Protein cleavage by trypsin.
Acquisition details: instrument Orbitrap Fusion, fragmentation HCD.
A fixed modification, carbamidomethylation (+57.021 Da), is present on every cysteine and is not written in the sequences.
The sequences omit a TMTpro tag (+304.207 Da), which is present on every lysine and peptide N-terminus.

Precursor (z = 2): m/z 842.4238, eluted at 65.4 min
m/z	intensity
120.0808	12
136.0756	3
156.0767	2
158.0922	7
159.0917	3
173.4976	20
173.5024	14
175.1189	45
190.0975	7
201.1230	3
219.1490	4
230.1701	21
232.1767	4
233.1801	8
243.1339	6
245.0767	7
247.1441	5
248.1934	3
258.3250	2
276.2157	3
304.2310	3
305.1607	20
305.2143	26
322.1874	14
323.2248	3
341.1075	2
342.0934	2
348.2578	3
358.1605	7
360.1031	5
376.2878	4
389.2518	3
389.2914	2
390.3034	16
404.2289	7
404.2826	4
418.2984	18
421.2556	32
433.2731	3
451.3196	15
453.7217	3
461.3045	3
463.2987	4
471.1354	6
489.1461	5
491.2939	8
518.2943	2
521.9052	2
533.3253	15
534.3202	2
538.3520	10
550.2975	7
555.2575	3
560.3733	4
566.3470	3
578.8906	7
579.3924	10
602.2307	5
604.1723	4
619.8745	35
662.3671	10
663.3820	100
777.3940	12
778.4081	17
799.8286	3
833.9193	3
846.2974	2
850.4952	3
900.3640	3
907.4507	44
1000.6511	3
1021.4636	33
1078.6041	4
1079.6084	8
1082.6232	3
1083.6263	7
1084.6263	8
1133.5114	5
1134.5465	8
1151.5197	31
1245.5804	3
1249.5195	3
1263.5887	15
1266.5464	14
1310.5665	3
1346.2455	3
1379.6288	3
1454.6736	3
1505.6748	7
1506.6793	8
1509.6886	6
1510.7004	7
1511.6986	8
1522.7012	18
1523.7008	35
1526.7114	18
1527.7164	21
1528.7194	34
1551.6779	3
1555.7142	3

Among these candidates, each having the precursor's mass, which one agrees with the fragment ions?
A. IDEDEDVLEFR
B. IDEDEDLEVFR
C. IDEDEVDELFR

Choose B, IDEDEDLEVFR. Compare the matched b and y ions: 12 for A, 16 for B and 10 for C.

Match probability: 99%
Ion assignments: y5 at 663.3820, y1 at 175.1189, y7 at 907.4507, b6 at 1021.4636, y3 at 421.2556, y9 at 1151.5197, tag ion at 305.2143, y2-NH3 at 305.1607, b1 at 418.2984, y6 at 778.4081, a1 at 390.3034, b2 at 533.3253, b8 at 1263.5887, y10 at 1266.5464, y2 at 322.1874, b4 at 777.3940, imm F at 120.0808, b3 at 662.3671, b7 at 1134.5465, y1-NH3 at 158.0922, internal DE at 245.0767, internal EDL at 358.1605, y3-NH3 at 404.2289, y4 at 550.2975, internal LE at 243.1339, internal VF at 247.1441, internal DED at 360.1031, y9-H2O at 1133.5114, internal DEDE at 489.1461, internal VF-CO at 219.1490, y10-NH3 at 1249.5195, b8-H2O at 1245.5804, internal DED-H2O at 342.0934